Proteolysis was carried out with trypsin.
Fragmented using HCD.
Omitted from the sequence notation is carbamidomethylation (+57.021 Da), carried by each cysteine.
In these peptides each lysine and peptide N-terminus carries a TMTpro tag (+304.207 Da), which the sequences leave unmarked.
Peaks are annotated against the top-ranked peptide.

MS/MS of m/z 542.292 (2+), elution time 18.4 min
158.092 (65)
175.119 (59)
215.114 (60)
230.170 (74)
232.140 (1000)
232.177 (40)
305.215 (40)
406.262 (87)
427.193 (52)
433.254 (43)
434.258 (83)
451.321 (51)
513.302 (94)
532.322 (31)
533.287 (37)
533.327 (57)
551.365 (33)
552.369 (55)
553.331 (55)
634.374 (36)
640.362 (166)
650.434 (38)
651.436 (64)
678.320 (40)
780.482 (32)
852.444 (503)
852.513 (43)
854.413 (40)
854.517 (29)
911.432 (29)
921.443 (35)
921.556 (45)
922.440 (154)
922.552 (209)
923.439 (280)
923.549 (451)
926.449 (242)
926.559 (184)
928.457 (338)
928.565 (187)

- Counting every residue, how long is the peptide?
  7 residues long.

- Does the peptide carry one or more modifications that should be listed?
  No, none to report.

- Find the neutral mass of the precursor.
  It comes to 1082.569 Da, via (m/z − 1.00728) × 2.

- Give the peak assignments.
  158.09 [y1-NH3] | 175.12 [y1] | 215.11 [y2-NH3] | 232.14 [y2] | 305.22 [whole tag] | 406.26 [b1] | 427.19 [y4-NH3] | 533.29 [prec-H2O(2+)] | 553.33 [b2] | 640.36 [b3] | 678.32 [y6] | 852.44 [b5]

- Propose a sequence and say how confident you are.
  1) TFSPDGR: firm, 98%

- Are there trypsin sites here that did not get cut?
  Zero.

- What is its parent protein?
  Proteasome subunit alpha type-3 (Psma3, O70435), residues 14 to 20; number of other genes with the same peptide: 1.

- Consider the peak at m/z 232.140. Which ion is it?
  Assignment for m/z 232.140: y2, i.e. the last 2 residues (GR), charge 1+.